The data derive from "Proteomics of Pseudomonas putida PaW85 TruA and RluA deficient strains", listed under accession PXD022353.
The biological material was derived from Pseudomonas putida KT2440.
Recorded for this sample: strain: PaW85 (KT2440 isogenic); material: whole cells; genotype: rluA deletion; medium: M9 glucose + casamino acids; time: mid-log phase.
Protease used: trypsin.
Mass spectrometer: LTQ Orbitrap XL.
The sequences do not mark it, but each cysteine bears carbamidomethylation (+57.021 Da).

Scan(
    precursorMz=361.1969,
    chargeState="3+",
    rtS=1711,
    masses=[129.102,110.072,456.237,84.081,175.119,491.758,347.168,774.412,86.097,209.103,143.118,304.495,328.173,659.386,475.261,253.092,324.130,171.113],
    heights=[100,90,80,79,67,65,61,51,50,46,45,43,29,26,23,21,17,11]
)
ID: VAHDALKGDR (confident)
Modifications: none | Molecular formula: C45H76N16O15 | Theoretical neutral mass: 1080.5676 Da | Error: +1.2 ppm | Measured neutral mass: 1080.569 Da
Peak annotations:
84.081	Imm-K-NH3
86.097	Imm-L/I
110.072	Imm-H
143.118	a2
171.113	b2
175.119	y1
209.103	internal-AH
253.092	internal-HD
304.495	y8+++
324.130	internal-AHD
328.173	y9+++
347.168	y3
456.237	y8++
475.261	y4
491.758	y9++
659.386	y6
774.412	y7